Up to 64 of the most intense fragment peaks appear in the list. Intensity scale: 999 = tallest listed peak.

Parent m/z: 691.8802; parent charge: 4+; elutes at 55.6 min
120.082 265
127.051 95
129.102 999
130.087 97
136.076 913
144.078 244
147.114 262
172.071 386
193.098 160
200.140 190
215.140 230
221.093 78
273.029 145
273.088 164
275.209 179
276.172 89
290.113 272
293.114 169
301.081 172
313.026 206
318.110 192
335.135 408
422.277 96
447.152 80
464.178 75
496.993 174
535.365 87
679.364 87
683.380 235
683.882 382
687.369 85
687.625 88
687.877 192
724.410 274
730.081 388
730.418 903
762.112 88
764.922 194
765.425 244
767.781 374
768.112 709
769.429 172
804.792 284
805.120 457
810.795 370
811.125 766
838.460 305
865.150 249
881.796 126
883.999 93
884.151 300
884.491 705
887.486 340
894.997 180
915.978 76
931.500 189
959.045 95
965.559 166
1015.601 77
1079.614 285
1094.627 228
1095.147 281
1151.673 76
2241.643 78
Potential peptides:
1) NGYEIGTIKLFYSAKNTSELLFKK (confidence 0.99)
Mods: none; Theoretical neutral mass: 2763.4847 Da; Mass error: +2.5 ppm; Bonds covered: 16 of 23; Source protein: Oxidoreductase NAD-binding domain-containing protein 1 (OXNAD1, Q96HP4); Protein positions: 203-226; Taxon: Homo sapiens; Precursor neutral mass: 2763.492 Da
Peak labels:
y1: 147.114
y2: 275.209
y3: 422.277
y4: 535.365
y8: 965.559
y9: 1079.614
y13++: 764.922
y14++: 838.460
y15++: 894.997
y16++: 959.045
y17++: 1015.601
y19++: 1094.627
y19+++: 730.081
y20+++: 767.781
y21+++: 810.795
y22+++: 865.150
y23+++: 884.151
b2: 172.071
b3: 335.135
b4: 464.178
y1-H2O: 129.102
y1-NH3: 130.087
b3-NH3: 318.110
b4-NH3: 447.152
a2: 144.078
precursor-H2O++++: 687.369
precursor-NH3++++: 687.625
int. GY-CO: 193.098
int. AK: 200.140
int. TI: 215.140
int. GY: 221.093
int. FK: 276.172
int. YE: 293.114
immonium F: 120.082
immonium Y: 136.076
precursor-NH3++++ M+1: 687.877
y19+++ M+1: 730.418
y13++ M+1: 765.425
y20+++ M+1: 768.112
y21+++ M+1: 811.125
y23+++ M+1: 884.491

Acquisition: Species sampled: Homo sapiens. Protease used: trypsin. Fragmentation technique: HCD.